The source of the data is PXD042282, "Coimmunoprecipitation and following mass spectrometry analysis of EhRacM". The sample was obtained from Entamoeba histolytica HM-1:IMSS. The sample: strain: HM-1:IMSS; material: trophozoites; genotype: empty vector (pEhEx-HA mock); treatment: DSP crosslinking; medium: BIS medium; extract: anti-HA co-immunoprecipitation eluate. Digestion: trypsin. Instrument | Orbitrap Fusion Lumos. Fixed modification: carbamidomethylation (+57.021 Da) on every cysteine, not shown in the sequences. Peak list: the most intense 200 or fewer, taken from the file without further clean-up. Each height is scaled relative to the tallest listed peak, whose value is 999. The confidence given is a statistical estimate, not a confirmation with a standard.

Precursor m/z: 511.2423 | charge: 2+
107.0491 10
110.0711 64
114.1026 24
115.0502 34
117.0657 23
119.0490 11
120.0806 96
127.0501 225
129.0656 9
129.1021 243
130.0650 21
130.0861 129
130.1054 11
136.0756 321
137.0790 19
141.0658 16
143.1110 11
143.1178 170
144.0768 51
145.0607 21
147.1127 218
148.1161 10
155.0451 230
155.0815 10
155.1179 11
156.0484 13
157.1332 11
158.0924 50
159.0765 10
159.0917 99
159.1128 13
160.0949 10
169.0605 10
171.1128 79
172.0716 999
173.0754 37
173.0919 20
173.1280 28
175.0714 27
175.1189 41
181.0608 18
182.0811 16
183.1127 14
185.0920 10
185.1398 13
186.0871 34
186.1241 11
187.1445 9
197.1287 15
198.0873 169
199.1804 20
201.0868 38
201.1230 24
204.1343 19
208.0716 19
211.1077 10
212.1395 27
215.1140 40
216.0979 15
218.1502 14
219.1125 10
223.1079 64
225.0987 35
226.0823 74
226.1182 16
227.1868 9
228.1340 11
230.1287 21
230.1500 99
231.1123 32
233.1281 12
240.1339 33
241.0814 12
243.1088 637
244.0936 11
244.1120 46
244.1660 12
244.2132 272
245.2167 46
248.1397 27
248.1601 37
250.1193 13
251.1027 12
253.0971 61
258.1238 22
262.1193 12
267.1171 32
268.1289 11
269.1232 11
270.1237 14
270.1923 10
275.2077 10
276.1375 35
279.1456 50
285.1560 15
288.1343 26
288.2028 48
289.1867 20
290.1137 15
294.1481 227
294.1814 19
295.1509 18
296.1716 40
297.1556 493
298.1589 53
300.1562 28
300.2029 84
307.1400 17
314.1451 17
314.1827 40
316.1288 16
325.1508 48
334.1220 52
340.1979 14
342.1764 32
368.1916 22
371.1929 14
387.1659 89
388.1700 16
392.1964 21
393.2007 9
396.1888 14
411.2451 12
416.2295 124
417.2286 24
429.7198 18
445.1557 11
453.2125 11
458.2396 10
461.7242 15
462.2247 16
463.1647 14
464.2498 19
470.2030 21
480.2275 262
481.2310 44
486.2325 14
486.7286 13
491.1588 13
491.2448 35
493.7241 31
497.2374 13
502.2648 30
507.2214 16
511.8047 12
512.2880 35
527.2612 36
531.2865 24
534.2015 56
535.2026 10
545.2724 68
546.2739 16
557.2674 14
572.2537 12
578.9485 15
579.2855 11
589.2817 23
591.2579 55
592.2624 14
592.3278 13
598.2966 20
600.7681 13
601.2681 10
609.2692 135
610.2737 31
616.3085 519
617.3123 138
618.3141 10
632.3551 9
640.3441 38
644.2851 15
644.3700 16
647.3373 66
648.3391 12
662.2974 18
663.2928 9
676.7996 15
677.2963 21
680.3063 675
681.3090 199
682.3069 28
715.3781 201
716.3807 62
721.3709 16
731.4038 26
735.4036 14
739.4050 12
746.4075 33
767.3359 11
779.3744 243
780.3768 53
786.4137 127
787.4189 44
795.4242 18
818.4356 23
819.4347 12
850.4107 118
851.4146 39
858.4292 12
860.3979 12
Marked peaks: y1 = 147.1127, y2 = 294.1481, y3 = 480.2275, y4 = 609.2692, y5 = 680.3063, y6 = 779.3744, y7 = 850.4107, b2 = 172.0716, b3 = 243.1088, b4 = 342.1764, y1-H2O = 129.1021, y1-NH3 = 130.0861, y2-CH4SO = 230.1500, y2-H2O = 276.1375, y3-CH4SO = 416.2295, y4-CH4SO = 545.2724, y4-H2O = 591.2579, y5-CH4SO = 616.3085, y5-H2O = 662.2974, y6-CH4SO = 715.3781, y7-CH4SO = 786.4137, b2-NH3 = 155.0451, b3-H2O = 225.0987, b3-NH3 = 226.0823, b4-NH3 = 325.1508, b5-NH3 = 396.1888, a2 = 144.0768, a3 = 215.1140, a4 = 314.1827, internal-AV-CO = 143.1178, internal-NA-CO = 158.0924, internal-AV = 171.1128, internal-AE-CO = 173.0919, internal-NA = 186.0871, internal-AE = 201.0868, internal-NAV = 285.1560, internal-EW-CO = 288.1343, internal-VAE = 300.1562, internal-EW = 316.1288, internal-WM[Oxidation] = 334.1220, internal-AVAE = 371.1929, internal-AEW = 387.1659, internal-EWM[Oxidation]-H2O = 445.1557, internal-EWM[Oxidation] = 463.1647, internal-VAEW = 486.2325, internal-AEWM[Oxidation] = 534.2015, imm. W = 159.0917, y1-H2O isotope = 130.1054, y1 isotope = 148.1161, b2-NH3 isotope = 156.0484, imm. W isotope = 160.0949, b2 isotope = 173.0754, b3 isotope = 244.1120, y2 isotope = 295.1509, internal-AEW isotope = 388.1700, y3-CH4SO isotope = 417.2286, y3 isotope = 481.2310, internal-AEWM[Oxidation] isotope = 535.2026, y4-CH4SO isotope = 546.2739, y4-H2O isotope = 592.2624, y4 isotope = 610.2737, y5-CH4SO isotope = 617.3123, y5-CH4SO 2nd isotope = 618.3141, y5 isotope = 681.3090, y5 2nd isotope = 682.3069, y6-CH4SO isotope = 716.3807, y6 isotope = 780.3768, y7-CH4SO isotope = 787.4189, y7 isotope = 851.4146
Proposed peptide: GNAVAEWM[Oxidation]K, 0.99
Calculated monoisotopic mass: 1020.4699 Da
Precursor error: +0.2 ppm
Matched intensity: 64%
From protein: Protein transport protein SEC23 (EHI_008730, A0A8U0WPW4)
Protein positions: 622-630
Likely co-fragmented peptide: QFVGVSDAAK (2+, m/z 511.27): y2 = 218.1502, y3 = 289.1867, y5 = 491.2448, y7 = 647.3373, y8 = 746.4075